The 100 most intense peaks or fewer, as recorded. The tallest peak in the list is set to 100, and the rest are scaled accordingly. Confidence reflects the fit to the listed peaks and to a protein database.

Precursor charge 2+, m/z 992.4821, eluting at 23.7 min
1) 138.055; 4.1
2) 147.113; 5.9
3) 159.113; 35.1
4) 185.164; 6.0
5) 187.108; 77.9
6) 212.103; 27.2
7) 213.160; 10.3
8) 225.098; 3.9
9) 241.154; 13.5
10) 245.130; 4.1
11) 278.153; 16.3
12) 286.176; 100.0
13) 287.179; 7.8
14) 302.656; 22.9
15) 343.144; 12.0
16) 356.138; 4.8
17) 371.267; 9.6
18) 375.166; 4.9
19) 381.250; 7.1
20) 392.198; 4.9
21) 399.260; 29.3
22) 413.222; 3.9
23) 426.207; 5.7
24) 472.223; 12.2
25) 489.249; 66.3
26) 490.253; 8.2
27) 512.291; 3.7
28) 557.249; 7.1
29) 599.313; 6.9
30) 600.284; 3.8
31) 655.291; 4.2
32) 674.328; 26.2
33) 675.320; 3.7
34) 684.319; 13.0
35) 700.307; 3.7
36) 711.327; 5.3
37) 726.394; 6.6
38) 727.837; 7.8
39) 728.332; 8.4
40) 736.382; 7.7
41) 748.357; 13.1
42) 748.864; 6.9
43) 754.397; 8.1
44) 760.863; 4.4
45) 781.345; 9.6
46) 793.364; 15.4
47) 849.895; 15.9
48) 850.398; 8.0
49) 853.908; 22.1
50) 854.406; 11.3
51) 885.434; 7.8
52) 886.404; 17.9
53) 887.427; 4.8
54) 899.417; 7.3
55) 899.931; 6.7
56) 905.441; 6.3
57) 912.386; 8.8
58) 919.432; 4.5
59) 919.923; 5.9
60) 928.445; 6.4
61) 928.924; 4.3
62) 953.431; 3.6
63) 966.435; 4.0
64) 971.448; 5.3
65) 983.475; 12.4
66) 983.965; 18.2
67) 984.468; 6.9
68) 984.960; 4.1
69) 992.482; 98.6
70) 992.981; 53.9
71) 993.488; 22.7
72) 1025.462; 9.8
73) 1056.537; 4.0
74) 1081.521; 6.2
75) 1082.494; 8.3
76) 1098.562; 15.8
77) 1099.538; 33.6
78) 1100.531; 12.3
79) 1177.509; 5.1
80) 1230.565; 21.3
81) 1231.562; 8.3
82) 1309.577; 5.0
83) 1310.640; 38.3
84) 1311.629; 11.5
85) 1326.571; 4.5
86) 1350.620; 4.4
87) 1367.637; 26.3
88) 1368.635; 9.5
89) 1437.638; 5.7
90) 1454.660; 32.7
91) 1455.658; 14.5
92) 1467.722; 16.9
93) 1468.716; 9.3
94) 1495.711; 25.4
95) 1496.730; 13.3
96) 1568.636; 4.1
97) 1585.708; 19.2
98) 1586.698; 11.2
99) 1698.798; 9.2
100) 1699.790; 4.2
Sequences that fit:
* SVVLMSHMGRPDGQPNMK [0.99]
Modified residues: none
Elemental formula: C82H138N26O25S3
Precursor mass error: +0.4 ppm
Protein's organism: Echinococcus multilocularis
Neutral mass: 1982.950 Da
Matched peaks: [(286.176, "b3"), (992.482, "precursor 2+"), (187.108, "b2"), (489.249, "y4"), (992.981, "precursor 2+ isotope"), (1310.640, "b12"), (159.113, "a2"), (1099.538, "y10"), (1454.660, "y13"), (399.260, "b4"), (212.103, "internal PN"), (1367.637, "b13"), (674.328, "y6"), (1495.711, "b14"), (993.488, "precursor 2+ 2nd isotope"), (853.908, "b16 2+"), (1230.565, "y11"), (1585.708, "y14"), (983.965, "precursor-NH3 2+"), (886.404, "y8"), (1467.722, "a14"), (278.153, "y2"), (849.895, "y15 2+"), (1098.562, "b10"), (793.364, "y14 2+"), (1455.658, "y13 isotope"), (748.357, "b14 2+"), (684.319, "b13 2+"), (983.475, "precursor-H2O 2+"), (472.223, "y4-NH3"), (343.144, "internal PNM"), (854.406, "b16 2+ isotope"), (1586.698, "y14 isotope"), (213.160, "internal VL"), (371.267, "a4"), (1368.635, "b13 isotope"), (1468.716, "a14 isotope"), (1698.798, "y15"), (728.332, "y13 2+ isotope"), (1082.494, "y10-NH3"), (1231.562, "y11 isotope"), (490.253, "y4 isotope"), (754.397, "b7"), (850.398, "y15 2+ isotope"), (885.434, "b8"), (727.837, "y13 2+"), (287.179, "b3 isotope"), (736.382, "b7-H2O"), (899.417, "y16 2+"), (381.250, "b4-H2O"), (599.313, "b6-H2O"), (748.864, "b14 2+ isotope"), (984.468, "precursor-NH3 2+ isotope"), (726.394, "a7"), (1081.521, "b10-NH3"), (185.164, "internal VL-CO"), (147.113, "y1"), (426.207, "internal GRPD"), (1437.638, "y13-NH3"), (392.198, "y3"), (375.166, "y3-NH3"), (356.138, "internal MSH"), (919.432, "b17 2+"), (1350.620, "b13-NH3"), (1699.790, "y15 isotope"), (245.130, "internal LM"), (225.098, "internal SH"), (600.284, "y5-NH3"), (675.320, "b13-H2O 2+"), (512.291, "b5-H2O")]

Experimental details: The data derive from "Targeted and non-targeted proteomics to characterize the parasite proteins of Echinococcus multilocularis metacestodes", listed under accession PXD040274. organism=Echinococcus multilocularis. Sample details: material: metacestode vesicle tissue; method: nanoLC C18, Q Exactive, data-dependent label-free. Proteins were subjected to digestion with trypsin. Fragmentation: HCD.